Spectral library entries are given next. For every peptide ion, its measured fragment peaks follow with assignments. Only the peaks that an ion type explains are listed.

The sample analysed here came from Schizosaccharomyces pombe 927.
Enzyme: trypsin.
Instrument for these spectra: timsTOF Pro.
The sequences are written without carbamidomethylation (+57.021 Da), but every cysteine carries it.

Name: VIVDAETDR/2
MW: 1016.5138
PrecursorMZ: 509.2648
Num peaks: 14
273.12 2 y2-NH3+
316.11 2 DAE internal
374.17 4 y3-NH3+
391.19 4 y3+
520.24 7 y4+
573.26 1 y5-H2O+
574.24 2 y5-NH3+
591.27 35 y5+
688.29 3 y6-H2O+
689.27 3 y6-NH3+
706.30 59 y6+
788.34 3 y7-NH3+
805.37 100 y7+
918.45 9 y8+
Match confidence: 99%